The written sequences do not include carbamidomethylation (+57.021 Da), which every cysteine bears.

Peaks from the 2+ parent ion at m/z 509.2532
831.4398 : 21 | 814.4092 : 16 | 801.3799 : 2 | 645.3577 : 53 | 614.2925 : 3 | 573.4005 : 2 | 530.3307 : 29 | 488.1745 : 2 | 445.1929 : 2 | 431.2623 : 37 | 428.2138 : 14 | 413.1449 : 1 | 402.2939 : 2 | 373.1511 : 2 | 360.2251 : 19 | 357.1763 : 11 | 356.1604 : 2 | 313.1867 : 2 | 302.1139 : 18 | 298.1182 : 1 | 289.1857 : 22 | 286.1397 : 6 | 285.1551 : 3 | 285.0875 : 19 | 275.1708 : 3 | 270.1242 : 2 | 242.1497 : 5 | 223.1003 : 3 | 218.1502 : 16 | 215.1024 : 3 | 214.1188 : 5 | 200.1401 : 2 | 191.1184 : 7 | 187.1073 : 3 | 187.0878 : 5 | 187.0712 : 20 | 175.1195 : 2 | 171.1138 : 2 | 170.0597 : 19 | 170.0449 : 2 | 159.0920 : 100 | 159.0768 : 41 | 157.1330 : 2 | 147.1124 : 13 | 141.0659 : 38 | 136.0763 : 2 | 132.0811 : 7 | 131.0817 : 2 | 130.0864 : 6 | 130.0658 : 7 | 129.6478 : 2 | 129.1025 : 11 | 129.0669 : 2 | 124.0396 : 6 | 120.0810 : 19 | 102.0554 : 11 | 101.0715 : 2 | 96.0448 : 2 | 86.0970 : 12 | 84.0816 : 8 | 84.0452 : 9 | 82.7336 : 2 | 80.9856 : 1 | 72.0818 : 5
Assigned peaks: 147.11 (y1+ +K), 218.15 (y2+ +A), 289.19 (y3+ +A), 360.23 (y4+ +A), 431.26 (y5+ +A), 530.33 (y6+ +V), 645.36 (y7+ +D), 831.44 (y8+ +W), 187.07 (b2+ +GE), 373.15 (b3+ +W), 488.17 (b4+ +D), 129.10 (y1-H2O+), 130.09 (y1-NH3+), 200.14 (y2-H2O+), 814.41 (y8-NH3+), 159.08 (a2+), 171.11 (int. VA), 187.11 (int. DV-CO), 214.12 (int. AAA), 215.10 (int. DV), 242.15 (int. VAA), 285.16 (int. AAAA), 286.14 (int. DVA), 302.11 (int. WD), 313.19 (int. VAAA), 357.18 (int. DVAA), 72.08 (V immonium), 84.05 (E-H2O immonium), 84.08 (K-NH3 immonium), 102.06 (E immonium), 159.09 (W immonium)
Peptide call: GEWDVAAAAK 0.99
Modifications: none | Chemical formula: C45H68N12O15 | Theoretical neutral mass: 1016.4927 Da | Precursor mass error: -0.8 ppm | Matched intensity: 72% | Bond coverage: 8 of 9 | Observed mass: 1016.492 Da | Order not fixed by the main ion series: G1-E2

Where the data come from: The biological material was derived from Verticillium dahliae JR2. Experimental condition: strain: JR2; material: mycelium; medium: potato dextrose medium; time: 72 h growth; extract: GFP-Trap affinity pull-down. Digestion was done with trypsin. The instrument used was Q Exactive HF. The peak lists were processed by MaxQuant, which moves fragments of known charge to their 1+ m/z.